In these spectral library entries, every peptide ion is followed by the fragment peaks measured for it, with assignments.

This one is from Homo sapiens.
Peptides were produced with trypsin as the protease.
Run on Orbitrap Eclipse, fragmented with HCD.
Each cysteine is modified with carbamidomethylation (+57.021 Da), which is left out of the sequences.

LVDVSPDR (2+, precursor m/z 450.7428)
[118.713] 3
[120.080] 5
[136.076] 4
[149.198] 3
[149.462] 4
[152.100] 3
[163.493] 3
[168.696] 3
[170.726] 3
[175.119] 13 = y1
[185.147] 5
[185.165] 59 = a2
[187.006] 3
[193.209] 4
[213.160] 15 = b2
[328.188] 13 = b3
[370.173] 12 = y3-NH3
[387.198] 8 = y3
[457.205] 4 = y4-NH3
[466.246] 4
[474.232] 23 = y4
[498.481] 4
[502.844] 4
[508.904] 4
[523.264] 6
[573.301] 30 = y5
[600.380] 5
[688.329] 100 = y6
[787.399] 19 = y7
Conf.: firm

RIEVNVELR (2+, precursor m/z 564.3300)
[110.071] 7
[120.081] 4
[129.102] 8
[136.075] 4
[157.108] 8 = y1-H2O
[158.092] 5 = y1-NH3
[175.118] 31 = y1
[183.149] 4
[252.110] 4
[271.176] 9 = y2-NH3
[288.203] 87 = y2
[356.210] 4 = b6^2
[382.208] 4 = b3-NH3
[399.235] 10 = b3
[503.791] 4
[523.262] 4
[534.806] 6
[543.321] 3
[555.324] 7 = precursor-H2O^2
[555.817] 85 = precursor-NH3^2
[556.812] 4
[595.320] 3 = b5-NH3
[612.343] 9 = b5
[630.360] 5 = y5
[683.416] 6 = a6
[694.379] 5
[711.414] 13 = b6
[729.422] 14 = y6
[807.412] 3
[812.460] 12 = a7
[823.428] 10 = b7-NH3
[840.455] 100 = b7
[858.462] 12 = y7
[859.479] 4
[925.555] 5
[953.539] 18 = b8
[971.549] 21 = y8
[993.469] 7
[995.482] 7
[1068.597] 18
Conf.: firm

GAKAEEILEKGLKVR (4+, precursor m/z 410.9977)
[129.065] 6 = b2
[129.102] 74
[175.119] 21 = y1
[181.553] 6
[187.144] 7
[199.181] 10
[201.088] 5 = internal AE
[215.139] 23 = internal EI-CO
[240.134] 18 = b3-NH3
[243.135] 12 = internal EI
[257.161] 6 = b3
[274.188] 15 = y2
[310.188] 12 = b4-H2O
[314.875] 7 = y8^3
[328.200] 11 = b4
[330.130] 6 = internal AEE
[342.233] 9 = y6-NH3^2
[350.746] 53 = y6^2
[402.284] 17 = y3
[406.262] 49 = y7-H2O^2
[415.268] 33 = y7^2
[439.233] 6 = b5-H2O
[457.243] 24 = b5
[458.234] 12
[471.810] 77 = y8^2
[508.780] 8
[515.369] 11 = y4
[528.353] 16 = y9^2
[555.365] 7 = y5-NH3
[568.274] 10 = b6-H2O
[572.390] 100 = y5
[583.865] 7 = y10-H2O^2
[586.285] 52 = b6
[683.900] 5
[692.910] 6 = y12^2
[693.417] 6 = y12^2 M+1
[699.368] 9 = b7
[700.486] 45 = y6
[829.529] 27 = y7
[942.614] 8 = y8
Conf.: firm